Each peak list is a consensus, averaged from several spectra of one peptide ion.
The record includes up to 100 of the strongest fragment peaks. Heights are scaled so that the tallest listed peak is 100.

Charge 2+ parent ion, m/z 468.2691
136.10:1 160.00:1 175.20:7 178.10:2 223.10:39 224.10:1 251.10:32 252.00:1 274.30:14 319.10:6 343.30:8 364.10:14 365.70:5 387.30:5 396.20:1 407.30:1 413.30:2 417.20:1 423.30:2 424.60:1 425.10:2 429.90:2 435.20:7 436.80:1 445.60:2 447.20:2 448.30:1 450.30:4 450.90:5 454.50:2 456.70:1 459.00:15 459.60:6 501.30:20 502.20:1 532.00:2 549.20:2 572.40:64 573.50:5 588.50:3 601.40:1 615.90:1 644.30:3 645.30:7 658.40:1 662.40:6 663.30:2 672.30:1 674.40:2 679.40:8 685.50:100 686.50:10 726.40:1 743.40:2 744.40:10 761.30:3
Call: SYIANLVR (prob. 0.99)
Modifications: none
Formula: C42H70N12O12
Intensity explained: 83%
Protein: Uncharacterized protein C26H8.11c (SPBC26H8.11c, O74793)
Protein positions: 34-41
Species: Schizosaccharomyces pombe
Order taken from the database: S1-Y2
Labelled peaks: y1 at 175.20; y2 at 274.30; y3 at 387.30; y4 at 501.30; y5 at 572.40; y6 at 685.50; y6^2 at 343.30; b2 at 251.10; b3 at 364.10; b4 at 435.20; b6 at 662.40; b6-18 at 644.30; b6-17 at 645.30; b7-18 at 743.40; b7-17 at 744.40; a2 at 223.10; p-18^2 at 459.00; y4 isotope at 502.20; y5 isotope at 573.50; b6 isotope at 663.30; y6 isotope at 686.50

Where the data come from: Taxonomy: Schizosaccharomyces pombe. Fragmentation was carried out by CID. Expect fragment mass errors of up to 0.5 m/z.